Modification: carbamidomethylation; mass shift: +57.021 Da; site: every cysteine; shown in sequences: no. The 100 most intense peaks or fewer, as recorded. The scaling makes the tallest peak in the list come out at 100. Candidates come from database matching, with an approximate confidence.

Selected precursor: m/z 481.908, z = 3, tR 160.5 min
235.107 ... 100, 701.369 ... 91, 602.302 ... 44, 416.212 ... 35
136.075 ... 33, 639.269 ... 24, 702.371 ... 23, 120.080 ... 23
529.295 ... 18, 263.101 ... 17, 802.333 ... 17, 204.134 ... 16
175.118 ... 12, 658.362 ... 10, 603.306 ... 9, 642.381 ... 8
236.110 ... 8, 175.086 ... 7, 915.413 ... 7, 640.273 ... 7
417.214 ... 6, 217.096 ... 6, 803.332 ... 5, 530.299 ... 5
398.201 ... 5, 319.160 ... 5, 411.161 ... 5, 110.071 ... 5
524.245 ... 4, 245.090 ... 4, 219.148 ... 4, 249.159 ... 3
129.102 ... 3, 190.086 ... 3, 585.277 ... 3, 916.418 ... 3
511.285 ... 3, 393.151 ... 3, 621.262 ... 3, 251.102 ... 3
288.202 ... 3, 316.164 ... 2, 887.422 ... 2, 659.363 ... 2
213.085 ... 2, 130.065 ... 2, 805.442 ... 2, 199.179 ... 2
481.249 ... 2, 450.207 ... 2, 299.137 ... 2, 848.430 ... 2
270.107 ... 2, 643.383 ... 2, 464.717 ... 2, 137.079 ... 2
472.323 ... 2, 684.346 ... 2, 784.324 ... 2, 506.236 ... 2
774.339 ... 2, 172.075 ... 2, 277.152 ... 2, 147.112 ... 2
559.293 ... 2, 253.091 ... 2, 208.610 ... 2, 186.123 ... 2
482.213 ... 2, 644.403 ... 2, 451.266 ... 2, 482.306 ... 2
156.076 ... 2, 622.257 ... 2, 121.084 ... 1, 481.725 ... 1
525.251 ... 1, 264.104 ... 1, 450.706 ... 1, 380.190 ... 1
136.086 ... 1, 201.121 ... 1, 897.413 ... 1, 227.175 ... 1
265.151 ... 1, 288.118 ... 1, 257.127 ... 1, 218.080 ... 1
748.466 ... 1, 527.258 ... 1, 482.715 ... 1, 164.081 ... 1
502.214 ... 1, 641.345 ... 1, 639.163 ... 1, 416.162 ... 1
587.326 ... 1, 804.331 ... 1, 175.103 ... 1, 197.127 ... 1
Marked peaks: 147.112 is y1 +K; 204.134 is y2 +G; 319.160 is y3 +D; 416.212 is y4 +P; 208.610 is y4^2+; 529.295 is y5 +L; 265.151 is y5^2+; 642.381 is y6 +L; 805.442 is y7 +Y; 253.091 is b2 +HN(deam); 411.161 is b4 +GT; 524.245 is b5 +L; 639.269 is b6 +D; 802.333 is b7 +Y; 915.413 is b8 +L; 129.102 is y1-H2O; 186.123 is y2-H2O; 398.201 is y4-H2O; 511.285 is y5-H2O; 559.293 is y10-NH3^2+; 393.151 is b4-H2O; 506.236 is b5-H2O; 621.262 is b6-H2O; 784.324 is b7-H2O; 897.413 is b8-H2O; 774.339 is a7; 887.422 is a8; 270.107 is internal PDG; 110.071 is imm(H); 136.075 is imm(Y); 137.079 is imm(Y) iso1; 417.214 is y4 iso1; 525.251 is b5 iso1; 530.299 is y5 iso1; 640.273 is b6 iso1; 643.383 is y6 iso1; 803.332 is b7 iso1; 804.331 is b7 iso2; 916.418 is b8 iso1
Sequence: HN(deam)GTLDYLLPDGK
Confidence: confident, 98%
Not ruled out: -
Modified residues: deamidation on N2; Calculated monoisotopic mass: 1442.7042 Da; Bonds covered: 10 of 12; Residues whose order the peaks leave open: H1-N2, G3-T4

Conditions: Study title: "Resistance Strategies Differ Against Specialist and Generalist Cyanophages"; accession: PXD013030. The sample: organism: Synechococcus; treatment: cyanophage infection. Proteolysis was carried out with trypsin. The instrument was Q Exactive, and the fragmentation method was HCD.